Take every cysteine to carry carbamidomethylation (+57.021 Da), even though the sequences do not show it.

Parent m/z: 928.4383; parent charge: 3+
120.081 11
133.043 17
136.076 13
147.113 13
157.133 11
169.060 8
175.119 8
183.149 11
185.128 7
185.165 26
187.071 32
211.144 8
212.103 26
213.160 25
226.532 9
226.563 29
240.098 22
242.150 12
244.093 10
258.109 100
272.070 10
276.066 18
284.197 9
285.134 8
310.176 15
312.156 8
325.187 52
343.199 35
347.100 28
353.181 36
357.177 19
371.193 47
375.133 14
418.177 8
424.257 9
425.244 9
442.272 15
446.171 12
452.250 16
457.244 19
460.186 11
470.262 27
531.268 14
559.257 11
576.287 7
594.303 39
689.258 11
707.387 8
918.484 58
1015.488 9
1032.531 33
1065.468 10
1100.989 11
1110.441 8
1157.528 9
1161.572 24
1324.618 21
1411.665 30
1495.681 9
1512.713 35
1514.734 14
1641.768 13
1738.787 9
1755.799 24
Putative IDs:
1) EGAIVIACDVNETSYENPNIHFYK (0.99)
Mods: only the fixed ones; Calculated monoisotopic mass: 2782.2908 Da; Mass error: +0.8 ppm; Intensity explained: 81%; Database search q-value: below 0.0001; Residues whose order the peaks leave open: E1-G2, C8-V10, S14-Y15, P18-N19
What each peak is:
m/z 258.109: b3+
m/z 918.484: y7+
m/z 325.187: int(PNI)
m/z 371.193: b4+
m/z 594.303: y4+
m/z 353.181: b4-H2O+
m/z 1512.713: y12+
m/z 343.199: a4+
m/z 1032.531: y8+
m/z 187.071: b2+
m/z 1411.665: y11+
m/z 347.100: int(ACD)
m/z 470.262: b5+
m/z 212.103: int(NP)
m/z 185.165: int(IV-CO)
m/z 213.160: int(IV)
m/z 1755.799: y14+
m/z 1161.572: y9+
m/z 240.098: b3-H2O+
m/z 457.244: y3+
m/z 276.066: int(CD)
m/z 133.043: imm. C(cam)
m/z 452.250: b5-H2O+
m/z 310.176: y2+
m/z 375.133: int(CDV)
m/z 136.076: imm. Y
m/z 1641.768: y13+
m/z 147.113: y1+
m/z 446.171: int(ACDV)
m/z 242.150: int(GAI)
m/z 157.133: int(AI-CO)
m/z 1100.989: y18++
m/z 460.186: int(IACD)
m/z 120.081: imm. F
m/z 244.093: int(NE)
m/z 1065.468: y17++
m/z 1738.787: y14-NH3+
m/z 1157.528: y19++
m/z 284.197: int(AIV)
m/z 1495.681: y12-NH3+
m/z 707.387: y5+
m/z 285.134: int(HF)
m/z 169.060: b2-H2O+
m/z 185.128: int(AI)

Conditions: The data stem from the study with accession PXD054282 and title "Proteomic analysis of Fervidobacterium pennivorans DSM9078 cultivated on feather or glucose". Species: Fervidobacterium pennivorans DSM 9078. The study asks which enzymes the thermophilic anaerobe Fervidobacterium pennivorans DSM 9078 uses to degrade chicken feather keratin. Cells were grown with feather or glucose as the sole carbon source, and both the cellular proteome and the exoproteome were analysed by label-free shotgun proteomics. Sample conditions: strain: DSM 9078; genome: CP003260. For digestion, trypsin was used. The data come from Orbitrap Exploris 480.